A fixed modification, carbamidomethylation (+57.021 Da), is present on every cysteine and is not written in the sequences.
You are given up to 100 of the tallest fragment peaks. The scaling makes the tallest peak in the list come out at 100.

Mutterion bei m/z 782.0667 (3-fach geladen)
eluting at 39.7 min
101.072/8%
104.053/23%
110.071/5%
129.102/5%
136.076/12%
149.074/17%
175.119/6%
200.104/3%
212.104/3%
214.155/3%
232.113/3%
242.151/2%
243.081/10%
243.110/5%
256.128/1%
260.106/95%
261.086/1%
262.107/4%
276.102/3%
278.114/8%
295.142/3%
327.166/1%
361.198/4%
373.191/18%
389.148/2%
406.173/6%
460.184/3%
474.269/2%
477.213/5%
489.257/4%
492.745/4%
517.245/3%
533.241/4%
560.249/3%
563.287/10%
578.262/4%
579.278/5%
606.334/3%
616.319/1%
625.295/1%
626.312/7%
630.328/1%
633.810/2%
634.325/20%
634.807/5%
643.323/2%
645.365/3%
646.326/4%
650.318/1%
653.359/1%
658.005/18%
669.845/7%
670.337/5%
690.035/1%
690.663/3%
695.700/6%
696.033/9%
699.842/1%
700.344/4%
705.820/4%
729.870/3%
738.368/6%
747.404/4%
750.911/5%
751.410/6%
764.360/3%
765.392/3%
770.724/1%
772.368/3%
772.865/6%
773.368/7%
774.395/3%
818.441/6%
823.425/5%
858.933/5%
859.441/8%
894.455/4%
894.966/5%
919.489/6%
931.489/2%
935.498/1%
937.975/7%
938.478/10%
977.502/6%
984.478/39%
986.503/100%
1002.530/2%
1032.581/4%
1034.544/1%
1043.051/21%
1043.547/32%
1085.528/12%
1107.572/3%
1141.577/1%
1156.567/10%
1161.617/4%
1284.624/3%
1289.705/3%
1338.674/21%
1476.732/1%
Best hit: MQLPSAAGLHPTGHQSKEELGR
Chance of being right: 0.99
Modifications: none
Precursor mass error: +1.2 ppm
Intensity explained: 60%
Backbone bonds with an ion: 12 of 21
Taxon: Homo sapiens
Residues the ladder does not order: M1-Q2, G8-L9, P11-H14, S16-E18, E19-G21
Peak assignments: y(19)++ at 986.503; b(2) at 260.106; y(20)++ iso1 at 1043.547; M immonium at 104.053; y(20)++ at 1043.051; y(12) at 1338.674; b(3) at 373.191; y(19)+++ at 658.005; b(21)++ at 1085.528; y(18)++ iso1 at 938.478; b(2)-NH3 at 243.081; y(20)+++ iso1 at 696.033; Q immonium at 101.072; y(16)++ iso1 at 859.441; y(18)++ at 937.975; y(12)++ at 669.845; y(20)+++ at 695.700; y(19)-H2O++ at 977.502; y(13)++ at 738.368; y(7) at 818.441; y(1) at 175.119; H immonium at 110.071; y(15)++ at 823.425; y(16)++ at 858.933; y(17)++ at 894.455; y(13)-NH3++ at 729.870; internal AAG at 200.104; a(2) at 232.113; internal QL-CO at 214.155; y(4) at 474.269; internal QL at 242.151; internal PSA at 256.128; y(20)-NH3++ at 1034.544; internal PSAA at 327.166; b(14)++ at 699.842

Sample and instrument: The sample derives from Homo sapiens. Experimental condition: extract: whole proteome; method: triplex SILAC (light/medium/heavy), basic reversed-phase fractionation, Q Exactive; silac mix: light DMSO, medium lenalidomide 1 uM, heavy lenalidomide 10 uM; fraction: 08. Proteins were proteolysed with trypsin. Peptides were fragmented with HCD.